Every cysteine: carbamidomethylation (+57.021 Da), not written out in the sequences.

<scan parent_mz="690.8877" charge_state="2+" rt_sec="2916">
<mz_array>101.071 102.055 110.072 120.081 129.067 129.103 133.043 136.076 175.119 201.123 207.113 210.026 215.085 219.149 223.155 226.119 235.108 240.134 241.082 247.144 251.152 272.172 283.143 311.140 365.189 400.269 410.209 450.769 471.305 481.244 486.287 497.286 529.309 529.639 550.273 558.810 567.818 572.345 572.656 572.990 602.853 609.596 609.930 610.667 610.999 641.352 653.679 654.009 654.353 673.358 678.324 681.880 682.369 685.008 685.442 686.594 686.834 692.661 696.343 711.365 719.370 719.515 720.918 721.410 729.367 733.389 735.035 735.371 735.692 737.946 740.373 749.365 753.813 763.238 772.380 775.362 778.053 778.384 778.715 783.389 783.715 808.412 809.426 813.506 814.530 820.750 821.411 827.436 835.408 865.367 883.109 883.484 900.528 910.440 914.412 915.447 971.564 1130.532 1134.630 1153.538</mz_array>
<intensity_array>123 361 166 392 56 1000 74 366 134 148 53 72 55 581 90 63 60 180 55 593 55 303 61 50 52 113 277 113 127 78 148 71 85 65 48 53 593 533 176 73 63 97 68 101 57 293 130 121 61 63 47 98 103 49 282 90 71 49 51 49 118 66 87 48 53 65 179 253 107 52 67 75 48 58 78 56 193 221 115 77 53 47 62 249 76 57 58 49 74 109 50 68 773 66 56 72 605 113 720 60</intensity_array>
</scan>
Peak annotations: [(175.119, "y1 +R"), (272.172, "y2 +P"), (400.269, "y3 +K"), (471.305, "y4 +A"), (685.442, "y6 +IT"), (900.528, "y8 +SQ"), (450.769, "y8++"), (971.564, "y9 +A"), (486.287, "y9++"), (1134.630, "y10 +Y"), (567.818, "y10++"), (641.352, "y11++ +F"), (247.144, "b2 +VF"), (410.209, "b3 +Y"), (481.244, "b4 +A"), (696.343, "b6 +SQ"), (809.426, "b7 +I"), (558.810, "y10-H2O++"), (550.273, "b5-H2O"), (678.324, "b6-H2O"), (219.149, "a2"), (681.880, "parent-H2O++"), (682.369, "parent-NH3++"), (207.113, "int(YA-CO)"), (235.108, "int(YA)"), (283.143, "int(FY-CO)"), (311.140, "int(FY)"), (101.071, "imm(Q)"), (120.081, "imm(F)"), (136.076, "imm(Y)")]
Possible peptides:
1) VFYASQITAKPR (0.99)
Modified residues: none; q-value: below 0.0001; Measured neutral mass: 1379.761 Da

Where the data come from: Experimental condition: material: tempeh; extract: SDS lysate, S-Trap tryptic peptides. The protein sample was treated with trypsin for digestion. The spectra come from Orbitrap Exploris 480, and fragmentation was by HCD.